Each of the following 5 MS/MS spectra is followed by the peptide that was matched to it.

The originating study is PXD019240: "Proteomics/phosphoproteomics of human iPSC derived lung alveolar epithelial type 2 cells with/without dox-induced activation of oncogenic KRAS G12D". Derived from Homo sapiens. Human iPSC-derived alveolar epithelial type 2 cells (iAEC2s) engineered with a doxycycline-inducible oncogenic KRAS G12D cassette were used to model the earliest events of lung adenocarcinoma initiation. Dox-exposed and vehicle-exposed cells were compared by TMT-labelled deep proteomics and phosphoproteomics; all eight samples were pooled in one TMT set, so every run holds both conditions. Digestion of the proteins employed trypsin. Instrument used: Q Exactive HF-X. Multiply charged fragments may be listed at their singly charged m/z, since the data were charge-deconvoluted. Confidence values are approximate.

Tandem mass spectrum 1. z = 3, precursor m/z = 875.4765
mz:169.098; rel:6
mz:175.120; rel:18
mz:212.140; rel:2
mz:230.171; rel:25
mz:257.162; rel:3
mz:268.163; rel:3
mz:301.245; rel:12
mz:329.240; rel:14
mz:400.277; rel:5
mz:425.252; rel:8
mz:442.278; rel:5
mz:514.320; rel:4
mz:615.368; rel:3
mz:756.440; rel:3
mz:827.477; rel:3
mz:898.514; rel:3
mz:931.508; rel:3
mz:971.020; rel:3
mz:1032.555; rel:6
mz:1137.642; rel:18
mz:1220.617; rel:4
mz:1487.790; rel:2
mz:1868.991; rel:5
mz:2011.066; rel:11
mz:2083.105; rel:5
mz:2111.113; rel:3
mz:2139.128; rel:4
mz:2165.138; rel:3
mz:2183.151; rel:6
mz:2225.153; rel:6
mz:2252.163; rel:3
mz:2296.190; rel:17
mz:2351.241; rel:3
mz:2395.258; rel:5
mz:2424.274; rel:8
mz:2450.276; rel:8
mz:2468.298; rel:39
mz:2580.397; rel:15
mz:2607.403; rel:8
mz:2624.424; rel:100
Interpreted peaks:
mz,ion
169.098,internal-PA
175.120,y1+
230.171,whole tag
257.162,y2-NH3+
301.245,a1+
329.240,b1+
400.277,b2+
425.252,y4-NH3+
442.278,y4+
514.320,b3+
615.368,b4+
756.440,y8+
827.477,y9+
898.514,y10+
931.508,b7+
1032.555,b8+
1137.642,y13+
1220.617,b10+
1487.790,b12+
1868.991,b17+
2011.066,b19+
2111.113,y22+
2165.138,b21-H2O+
2183.151,b21+
2225.153,y23+
2296.190,y24+
2351.241,b23+
2624.424,parent+
Best hit: (tmt)-VANTSTQTMGPR(me)PAAAAAAATPAVR
Est. probability: 0.85
Competing matches: none in contention

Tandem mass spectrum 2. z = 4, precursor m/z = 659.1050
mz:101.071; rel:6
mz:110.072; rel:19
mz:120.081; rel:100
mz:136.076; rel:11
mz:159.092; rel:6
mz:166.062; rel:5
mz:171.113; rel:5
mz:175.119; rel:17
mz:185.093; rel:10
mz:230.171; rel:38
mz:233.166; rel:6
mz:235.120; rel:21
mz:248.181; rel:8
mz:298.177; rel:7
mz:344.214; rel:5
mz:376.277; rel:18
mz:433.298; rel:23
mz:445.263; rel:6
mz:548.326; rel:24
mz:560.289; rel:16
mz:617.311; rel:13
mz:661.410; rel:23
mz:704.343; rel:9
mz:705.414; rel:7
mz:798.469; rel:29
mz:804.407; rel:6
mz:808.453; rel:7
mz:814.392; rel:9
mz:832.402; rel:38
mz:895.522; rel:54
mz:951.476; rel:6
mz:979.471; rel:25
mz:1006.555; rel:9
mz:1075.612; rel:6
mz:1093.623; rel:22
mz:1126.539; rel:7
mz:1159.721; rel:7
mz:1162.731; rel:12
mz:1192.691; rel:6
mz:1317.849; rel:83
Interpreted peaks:
mz,ion
101.071,Imm-Q
110.072,Imm-H
120.081,Imm-F
230.171,whole tag
235.120,internal-PH
298.177,internal-TVP
344.214,b1+
376.277,y1+
433.298,y2+
445.263,b2+
548.326,y3+
560.289,b3+
617.311,b4+
661.410,y4+
704.343,b5+
798.469,y5+
804.407,a6+
814.392,b6-H2O+
832.402,b6+
895.522,y6+
951.476,a7+
979.471,b7+
1075.612,y8-H2O+
1093.623,y8+
1126.539,b8+
1192.691,y9+
Best hit: (tmt)-NTN(deam)GSQFFITTVPTPHLDGK(tmt)
Est. probability: 0.99
Competing matches: none in contention

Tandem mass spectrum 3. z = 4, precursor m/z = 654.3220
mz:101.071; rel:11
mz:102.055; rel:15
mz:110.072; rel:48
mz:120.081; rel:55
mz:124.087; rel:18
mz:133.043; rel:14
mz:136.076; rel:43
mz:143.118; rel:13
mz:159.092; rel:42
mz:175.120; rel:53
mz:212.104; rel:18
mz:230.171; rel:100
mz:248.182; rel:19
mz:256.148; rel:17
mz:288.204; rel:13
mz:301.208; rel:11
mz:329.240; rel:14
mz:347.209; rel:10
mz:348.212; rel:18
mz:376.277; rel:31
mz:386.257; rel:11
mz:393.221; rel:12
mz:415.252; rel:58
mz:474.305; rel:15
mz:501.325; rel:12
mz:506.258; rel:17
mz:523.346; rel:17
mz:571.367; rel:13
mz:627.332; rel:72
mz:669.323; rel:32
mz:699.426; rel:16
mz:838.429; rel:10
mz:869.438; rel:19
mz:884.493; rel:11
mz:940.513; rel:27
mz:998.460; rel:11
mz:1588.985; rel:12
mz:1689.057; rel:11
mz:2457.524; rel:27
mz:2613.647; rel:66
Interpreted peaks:
mz,ion
102.055,Imm-E
120.081,Imm-F
133.043,Imm-C(cam)
136.076,Imm-Y
175.120,y1+
230.171,whole tag
301.208,b1+
415.252,b2+
506.258,y4+
627.332,b4+
669.323,y5+
838.429,b6+
869.438,y7+
998.460,b7+
Best hit: (tmt)-ANPDPNC(cam)C(cam)LGVFGLSLYTTER via the M+1 peak
Est. probability: 0.90
Competing matches: none in contention

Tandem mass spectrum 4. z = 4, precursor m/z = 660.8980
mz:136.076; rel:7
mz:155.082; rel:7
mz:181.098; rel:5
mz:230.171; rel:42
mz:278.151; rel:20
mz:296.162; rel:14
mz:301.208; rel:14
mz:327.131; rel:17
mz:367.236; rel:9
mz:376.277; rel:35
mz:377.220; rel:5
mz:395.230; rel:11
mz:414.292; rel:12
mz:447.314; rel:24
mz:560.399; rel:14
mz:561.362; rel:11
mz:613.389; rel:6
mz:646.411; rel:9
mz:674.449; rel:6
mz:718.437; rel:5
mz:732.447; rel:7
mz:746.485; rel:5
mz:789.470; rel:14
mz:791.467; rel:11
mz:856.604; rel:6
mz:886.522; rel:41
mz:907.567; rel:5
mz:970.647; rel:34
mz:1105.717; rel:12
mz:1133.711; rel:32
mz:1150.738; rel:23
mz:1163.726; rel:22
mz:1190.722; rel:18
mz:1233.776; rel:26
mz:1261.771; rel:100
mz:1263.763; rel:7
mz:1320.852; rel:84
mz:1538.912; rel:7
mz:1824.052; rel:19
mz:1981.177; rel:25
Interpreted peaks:
mz,ion
136.076,Imm-Y
155.082,internal-PG
230.171,whole tag
278.151,internal-PPT-H2O
296.162,internal-PPT
327.131,internal-PGGD
376.277,y1+
395.230,internal-PPTV
447.314,y2+
560.399,y3+
732.447,y5+
789.470,y6+
856.604,b4+
886.522,y7+
970.647,b5+
1105.717,a6+
1133.711,b6+
1233.776,a7+
1261.771,b7+
1538.912,b10-H2O+
Best hit: (tmt)-K(tmt)VGINYQPPTVVPGGDLAK(tmt)
Est. probability: 0.99
Competing matches: none in contention

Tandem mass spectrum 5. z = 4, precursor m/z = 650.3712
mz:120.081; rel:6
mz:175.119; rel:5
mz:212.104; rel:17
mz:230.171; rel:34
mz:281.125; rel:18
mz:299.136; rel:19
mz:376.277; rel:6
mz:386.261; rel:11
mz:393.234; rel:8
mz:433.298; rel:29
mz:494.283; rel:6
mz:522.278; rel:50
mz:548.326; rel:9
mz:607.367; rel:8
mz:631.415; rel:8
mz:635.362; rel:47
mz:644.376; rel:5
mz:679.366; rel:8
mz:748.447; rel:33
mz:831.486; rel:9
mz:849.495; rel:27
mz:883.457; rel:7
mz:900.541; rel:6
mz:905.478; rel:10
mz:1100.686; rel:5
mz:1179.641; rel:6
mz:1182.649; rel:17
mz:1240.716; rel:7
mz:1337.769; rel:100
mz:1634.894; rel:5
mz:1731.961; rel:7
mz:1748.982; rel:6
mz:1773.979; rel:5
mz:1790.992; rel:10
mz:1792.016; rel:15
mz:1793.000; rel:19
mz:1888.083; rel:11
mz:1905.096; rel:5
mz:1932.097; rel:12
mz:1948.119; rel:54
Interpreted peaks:
mz,ion
120.081,Imm-F
212.104,internal-PN
230.171,whole tag
281.125,internal-PNS-H2O
299.136,internal-PNS
376.277,y1+
393.234,b1+
433.298,y2+
494.283,a2+
522.278,b2+
548.326,y3+
607.367,a3+
635.362,b3+
679.366,y4+
748.447,b4+
831.486,b5-H2O+
849.495,b5+
883.457,y6+
905.478,internal-PK(tmt)GFMD
1240.716,y7+
1337.769,y8+
1634.894,y11-NH3+
1731.961,y12-NH3+
1748.982,y12+
Best hit: (tmt)-YEILTPNSIPK(tmt)GFMDGK(tmt) via the M+1 peak
Est. probability: 0.99
Competing matches: none in contention